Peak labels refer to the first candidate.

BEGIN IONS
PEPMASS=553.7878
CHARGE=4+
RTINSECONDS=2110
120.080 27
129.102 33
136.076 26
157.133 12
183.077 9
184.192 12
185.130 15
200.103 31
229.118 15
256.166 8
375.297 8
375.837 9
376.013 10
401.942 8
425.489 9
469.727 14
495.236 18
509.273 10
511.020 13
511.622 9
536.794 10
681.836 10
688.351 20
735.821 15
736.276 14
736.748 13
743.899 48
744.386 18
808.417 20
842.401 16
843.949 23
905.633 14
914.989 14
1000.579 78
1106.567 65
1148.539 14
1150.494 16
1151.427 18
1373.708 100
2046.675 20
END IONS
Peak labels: [(1000.58, "y9"), (1373.71, "y12"), (743.90, "y13^2"), (808.42, "y14^2"), (843.95, "y15^2"), (914.99, "y17^2"), (200.10, "b2"), (183.08, "b2-NH3"), (509.27, "b6-NH3"), (256.17, "internal LAA")]
Likeliest peptide: AQLAAAAEIDEEPVSKAKQSR (0.90)
Modifications: none | Molecular formula: C93H158N28O34 | Calculated mass: 2211.1495 Da | Precursor error: -12.4 ppm | Intensity explained: 41% | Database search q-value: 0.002 | Organism: Homo sapiens | Neutral mass: 2211.122 Da

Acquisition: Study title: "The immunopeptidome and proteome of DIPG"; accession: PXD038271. Sample species: Homo sapiens. The peptides were not produced by a protease digestion step.